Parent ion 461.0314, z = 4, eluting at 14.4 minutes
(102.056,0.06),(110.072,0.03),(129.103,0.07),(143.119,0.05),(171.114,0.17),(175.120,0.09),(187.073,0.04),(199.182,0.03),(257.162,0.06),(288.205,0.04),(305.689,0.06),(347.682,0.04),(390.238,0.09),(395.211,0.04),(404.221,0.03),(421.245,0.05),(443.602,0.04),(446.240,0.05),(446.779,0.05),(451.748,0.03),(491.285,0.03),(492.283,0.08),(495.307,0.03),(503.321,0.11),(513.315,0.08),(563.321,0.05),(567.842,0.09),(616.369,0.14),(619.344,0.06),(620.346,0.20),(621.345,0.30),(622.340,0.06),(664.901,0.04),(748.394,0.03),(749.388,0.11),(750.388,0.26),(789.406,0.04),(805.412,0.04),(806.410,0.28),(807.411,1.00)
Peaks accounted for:
102.056,immonium E
110.072,immonium H
175.120,y1
257.162,b4 2+
305.689,b5 2+
390.238,y6 2+
443.602,y11 3+
446.779,y7 2+
495.307,b4-H2O
503.321,y8 2+
513.315,b4
567.842,y9 2+
616.369,y10 2+
664.901,y11 2+
Candidates:
#1 LRKDPPELLPHTIRR [99%]
Calculated mass: 1840.0795 Da
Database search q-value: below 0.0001

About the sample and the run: The biological material was derived from Acididesulfobacillus acetoxydans. Experimental condition: strain: DSM 29876; material: cells; medium: anoxic basal medium with glycerol and yeast extract; time: mid-exponential phase; treatment: sulfate as electron acceptor (20 mM sulfate). The enzyme used for digestion was trypsin. Instrument and fragmentation method: Orbitrap Exploris 480, HCD.